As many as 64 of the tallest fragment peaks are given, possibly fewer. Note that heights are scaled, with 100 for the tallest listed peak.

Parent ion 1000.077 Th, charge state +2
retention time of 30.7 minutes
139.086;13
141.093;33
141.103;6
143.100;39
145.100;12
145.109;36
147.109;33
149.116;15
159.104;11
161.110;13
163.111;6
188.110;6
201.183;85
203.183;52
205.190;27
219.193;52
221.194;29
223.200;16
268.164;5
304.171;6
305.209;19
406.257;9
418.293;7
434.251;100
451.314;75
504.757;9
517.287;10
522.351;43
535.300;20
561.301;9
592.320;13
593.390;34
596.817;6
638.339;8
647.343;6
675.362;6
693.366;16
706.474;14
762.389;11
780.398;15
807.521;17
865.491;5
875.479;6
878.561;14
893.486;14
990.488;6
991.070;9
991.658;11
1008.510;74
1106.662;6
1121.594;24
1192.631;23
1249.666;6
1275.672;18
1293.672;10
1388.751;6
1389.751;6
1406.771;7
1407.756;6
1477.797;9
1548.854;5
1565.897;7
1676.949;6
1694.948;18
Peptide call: (+304.21)-ETGTSLDLATLAAK(+304.21) (confident, 99%)
Modifications: an iTRAQ 8-plex tag on the N-terminus and an iTRAQ 8-plex tag on K14
Elemental formula: C73[13C]14H151N21[15N]2O29
Theoretical neutral mass: 1998.1458 Da
Share of listed intensity explained: 53%
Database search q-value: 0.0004
Protein match: Glucose-6-phosphate isomerase (pgi, B0JVE7)
Organism: Microcystis aeruginosa
Measured neutral mass: 1998.139 Da
Order not fixed by the main ion series: none
What each peak is:
139.086;13 "unknown"
141.093;33 "unknown"
141.103;6 "unknown"
143.100;39 "unknown"
145.100;12 "unknown"
145.109;36 "unknown"
147.109;33 "unknown"
149.116;15 "unknown"
159.104;11 "unknown"
161.110;13 "unknown"
163.111;6 "unknown"
188.110;6 "unknown"
201.183;85 "unknown"
203.183;52 "unknown"
205.190;27 "unknown"
219.193;52 "unknown"
221.194;29 "unknown"
223.200;16 "unknown"
268.164;5 "unknown"
304.171;6 "unknown"
305.209;19 "intact tag"
406.257;9 "a1"
418.293;7 "unknown"
434.251;100 "b1"
451.314;75 "y1"
504.757;9 "unknown"
517.287;10 "b2-18"
522.351;43 "y2"
535.300;20 "b2"
561.301;9 "unknown"
592.320;13 "b3"
593.390;34 "y3"
596.817;6 "unknown"
638.339;8 "unknown"
647.343;6 "unknown"
675.362;6 "b4-18"
693.366;16 "b4"
706.474;14 "y4"
762.389;11 "b5-18"
780.398;15 "b5"
807.521;17 "y5"
865.491;5 "a6"
875.479;6 "b6-18"
878.561;14 "y6"
893.486;14 "b6"
990.488;6 "b7-18"
991.070;9 "parent-18(2+)"
991.658;11 "unknown"
1008.510;74 "b7"
1106.662;6 "y8"
1121.594;24 "b8"
1192.631;23 "b9"
1249.666;6 "unknown"
1275.672;18 "b10-18"
1293.672;10 "b10"
1388.751;6 "b11-18"
1389.751;6 "b11-18 iso1"
1406.771;7 "b11"
1407.756;6 "unknown"
1477.797;9 "b12"
1548.854;5 "b13"
1565.897;7 "y13"
1676.949;6 "unknown"
1694.948;18 "unknown"

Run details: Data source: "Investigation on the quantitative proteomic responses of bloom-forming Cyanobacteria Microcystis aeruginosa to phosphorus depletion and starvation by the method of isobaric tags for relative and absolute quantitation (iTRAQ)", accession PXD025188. The sample derives from Microcystis aeruginosa. Experimental condition: strain: FACHB-905; material: cells; medium: BG-11 with varied phosphorus; time: 7 days; mixed conditions: phosphorus 5.4 mg/L (2 replicates), 0.054 mg/L (3 replicates), 0 mg/L (3 replicates); fraction: SCX fraction 5. Enzymatic digestion was performed using trypsin. Fragment spectra were generated by HCD and measured on Q Exactive HF.